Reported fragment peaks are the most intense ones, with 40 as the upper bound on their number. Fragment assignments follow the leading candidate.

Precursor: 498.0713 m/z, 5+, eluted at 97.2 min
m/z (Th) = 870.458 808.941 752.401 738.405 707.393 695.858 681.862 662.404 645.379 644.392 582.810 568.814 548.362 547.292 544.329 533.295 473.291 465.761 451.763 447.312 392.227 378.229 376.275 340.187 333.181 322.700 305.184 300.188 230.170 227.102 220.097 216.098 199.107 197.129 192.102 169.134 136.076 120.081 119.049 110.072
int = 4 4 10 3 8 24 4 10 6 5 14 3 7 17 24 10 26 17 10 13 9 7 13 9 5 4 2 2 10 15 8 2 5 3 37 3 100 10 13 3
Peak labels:
Imm-Y: 136.076
y2: 473.291
y3: 544.329
b9++: 695.858
b5++: 465.761
b6++: 547.292
internal PE: 227.102
b7++: 582.810
y1: 376.275
b10++: 752.401
Imm-F: 120.081
cleaved tag: 230.170
internal PEL: 340.187
b4++: 392.227
y4: 707.393
internal PE-CO: 199.107
y5: 870.458
b11++: 808.941
Imm-H: 110.072
Putative peptide: [TMT6plex]-RHPYFYAPELLYYAN[Ammonia-loss]K[TMT6plex] (prob. 75%)
Precursor neutral mass: 2485.320 Da

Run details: The analysed material came from Bos taurus. Recorded for this sample: material: serum. Cleaved with trypsin. Spectrometer: Q Exactive.